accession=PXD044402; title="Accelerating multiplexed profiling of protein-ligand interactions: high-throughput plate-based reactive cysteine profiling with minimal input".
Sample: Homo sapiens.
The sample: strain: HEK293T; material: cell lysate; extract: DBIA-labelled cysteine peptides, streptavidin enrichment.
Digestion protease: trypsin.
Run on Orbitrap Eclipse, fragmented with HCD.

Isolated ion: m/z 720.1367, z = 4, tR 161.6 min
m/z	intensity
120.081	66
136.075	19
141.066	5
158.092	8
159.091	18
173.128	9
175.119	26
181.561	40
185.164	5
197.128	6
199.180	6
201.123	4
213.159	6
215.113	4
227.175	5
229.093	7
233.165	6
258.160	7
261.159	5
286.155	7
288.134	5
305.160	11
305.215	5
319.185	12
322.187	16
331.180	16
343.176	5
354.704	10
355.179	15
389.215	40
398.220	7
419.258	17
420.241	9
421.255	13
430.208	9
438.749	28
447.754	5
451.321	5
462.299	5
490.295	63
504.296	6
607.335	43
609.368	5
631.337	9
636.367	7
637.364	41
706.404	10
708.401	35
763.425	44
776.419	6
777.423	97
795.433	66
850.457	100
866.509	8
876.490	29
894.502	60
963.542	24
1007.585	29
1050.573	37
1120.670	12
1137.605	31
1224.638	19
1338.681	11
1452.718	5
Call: [TMTpro]-NAFASVILFGTNNSSSISGVWVFR
Probability correct: 99%
Runners-up: none
Modified residues: a TMTpro tag on the N-terminus | Chemical formula: C126[13C]7H202N32[15N]2O37 | Error: +1.1 ppm | Explained intensity: 80% | Bond coverage: 21 of 23 | Source protein: Elongation factor 1-gamma (EEF1G, P26641) | Precursor neutral mass: 2876.518 Da
Ions assigned:
- 120.081: F immonium
- 158.092: y1-NH3
- 159.091: W immonium
- 173.128: SI-CO internal
- 175.119: y1
- 185.164: VI-CO internal
- 199.180: IL-CO internal
- 201.123: SI internal
- 213.159: VI internal
- 227.175: IL internal
- 229.093: NN internal
- 233.165: LF-CO internal
- 258.160: VW-CO internal
- 261.159: LF internal
- 286.155: VW internal
- 305.160: y2-NH3
- 305.215: intact tag
- 322.187: y2
- 343.176: GVW internal
- 419.258: b1
- 421.255: y3
- 430.208: SGVW internal
- 462.299: a2
- 490.295: b2
- 607.335: y4
- 609.368: a3
- 637.364: b3
- 706.404: y5
- 708.401: b4
- 763.425: y6
- 777.423: b5-H2O
- 795.433: b5
- 850.457: y7
- 866.509: a6
- 876.490: b6-H2O
- 894.502: b6
- 963.542: y8
- 1007.585: b7
- 1050.573: y9
- 1120.670: b8
- 1137.605: y10
- 1224.638: y11
- 1338.681: y12
- 1452.718: y13